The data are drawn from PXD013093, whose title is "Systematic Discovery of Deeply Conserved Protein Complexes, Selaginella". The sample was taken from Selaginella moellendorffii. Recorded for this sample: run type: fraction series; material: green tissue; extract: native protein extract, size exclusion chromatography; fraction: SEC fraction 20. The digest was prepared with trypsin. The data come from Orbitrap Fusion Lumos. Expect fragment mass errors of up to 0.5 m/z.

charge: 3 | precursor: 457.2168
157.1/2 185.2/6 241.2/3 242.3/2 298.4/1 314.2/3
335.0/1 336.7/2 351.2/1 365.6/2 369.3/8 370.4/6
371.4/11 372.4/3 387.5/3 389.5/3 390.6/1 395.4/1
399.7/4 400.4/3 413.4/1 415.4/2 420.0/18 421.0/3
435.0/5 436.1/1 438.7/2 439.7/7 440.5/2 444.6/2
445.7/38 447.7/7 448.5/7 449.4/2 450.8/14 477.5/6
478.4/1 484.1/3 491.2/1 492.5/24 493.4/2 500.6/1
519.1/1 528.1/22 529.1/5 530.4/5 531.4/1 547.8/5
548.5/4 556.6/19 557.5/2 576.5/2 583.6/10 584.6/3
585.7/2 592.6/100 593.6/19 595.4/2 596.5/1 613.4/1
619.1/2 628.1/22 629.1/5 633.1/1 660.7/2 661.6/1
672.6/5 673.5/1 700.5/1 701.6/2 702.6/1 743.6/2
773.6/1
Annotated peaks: 435.0 y8 2+, 492.5 y9 2+ +D, 556.6 y10 2+ +Q, 371.4 y10 3+, 369.3 b3-H2O
Interpretation: EEQDEAAVVSHR 98%
Chemical formula: C55H88N18O23
Bond coverage: 3 of 11
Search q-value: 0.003
From protein: acetyl-CoA C-acyltransferase (SELMODRAFT_447769, D8T275)
Position in protein: 179-190
Observed mass: 1368.629 Da
Order not shown by the fragments: E5-R12